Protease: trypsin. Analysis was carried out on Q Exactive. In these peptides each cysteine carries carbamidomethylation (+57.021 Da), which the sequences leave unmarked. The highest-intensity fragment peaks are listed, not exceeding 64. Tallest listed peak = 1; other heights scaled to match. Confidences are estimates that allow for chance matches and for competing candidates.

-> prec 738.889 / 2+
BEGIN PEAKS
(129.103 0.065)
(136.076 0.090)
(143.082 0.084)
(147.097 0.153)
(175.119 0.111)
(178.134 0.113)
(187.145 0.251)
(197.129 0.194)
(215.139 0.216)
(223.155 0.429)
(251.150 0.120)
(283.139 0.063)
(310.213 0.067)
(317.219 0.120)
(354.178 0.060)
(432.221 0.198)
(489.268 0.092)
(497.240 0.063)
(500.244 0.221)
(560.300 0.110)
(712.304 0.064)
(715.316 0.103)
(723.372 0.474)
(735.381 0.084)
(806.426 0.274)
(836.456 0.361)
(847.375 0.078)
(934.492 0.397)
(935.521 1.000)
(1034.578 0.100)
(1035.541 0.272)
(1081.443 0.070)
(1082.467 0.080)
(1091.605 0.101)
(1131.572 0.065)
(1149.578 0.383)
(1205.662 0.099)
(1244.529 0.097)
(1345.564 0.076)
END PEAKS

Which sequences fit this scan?
AAENGVVIYAGDGLK
How sure: secure

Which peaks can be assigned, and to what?
129.103 is y(1)-H2O+, 136.076 is imm Y, 143.082 is b(2)+, 317.219 is y(3)+, 489.268 is y(5)+, 560.300 is y(6)+, 723.372 is y(7)+, 836.456 is y(8)+, 935.521 is y(9)+, 1034.578 is y(10)+, 1091.605 is y(11)+, 1205.662 is y(12)+

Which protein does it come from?
Peptidase, M23/M37 family (BruAb1_0900, Q57DL9), residues 342 to 356.

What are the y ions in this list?
y3, y5, y6, y7, y8, y9, y10, y11 and y12.

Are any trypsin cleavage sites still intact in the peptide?
No site was missed.

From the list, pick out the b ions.
b2.